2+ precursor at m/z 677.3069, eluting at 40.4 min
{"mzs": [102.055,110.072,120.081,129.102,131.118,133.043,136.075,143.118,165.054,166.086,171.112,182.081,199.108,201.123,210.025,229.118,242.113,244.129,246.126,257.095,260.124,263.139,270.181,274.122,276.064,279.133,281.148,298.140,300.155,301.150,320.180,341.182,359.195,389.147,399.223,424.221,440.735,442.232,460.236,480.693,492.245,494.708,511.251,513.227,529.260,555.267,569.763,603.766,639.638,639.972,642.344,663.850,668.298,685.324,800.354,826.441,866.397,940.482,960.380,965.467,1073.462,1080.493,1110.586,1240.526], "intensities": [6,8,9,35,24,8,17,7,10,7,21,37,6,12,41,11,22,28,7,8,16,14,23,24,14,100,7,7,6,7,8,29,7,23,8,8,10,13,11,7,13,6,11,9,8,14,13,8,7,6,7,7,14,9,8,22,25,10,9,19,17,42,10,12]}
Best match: IC(+57.02)DVGNREEVY (99%)
Mass error: -2.8 ppm
Cleavages seen: 6 of 10
Observed mass: 1352.599 Da
Residues whose order the peaks leave open: G5-E9
Labelled peaks:
| m/z | ion |
|---|---|
| 182.081 | y1 +Y |
| 281.148 | y2 +V |
| 866.397 | y7 |
| 965.467 | y8 +V |
| 1080.493 | y9 +D |
| 1240.526 | y10 +C(+57.02) |
| 274.122 | b2 +IC(+57.02) |
| 389.147 | b3 +D |
| 1073.462 | b9 |
| 263.139 | y2-H2O |
| 246.126 | a2 |
| 668.298 | p-H2O++ |
| 102.055 | immonium E |
| 133.043 | immonium C(cam) |
| 136.075 | immonium Y |

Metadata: Species of origin: Homo sapiens. Conditions of this sample: material: prefrontal cortex, sarkosyl-insoluble filament extract; clinical group: FTLD-TDP type C; extract: sarkosyl-insoluble, chymotrypsin digest; fraction: 1. Digest: chymotrypsin. Fragment spectra were generated by HCD and measured on Q Exactive Plus.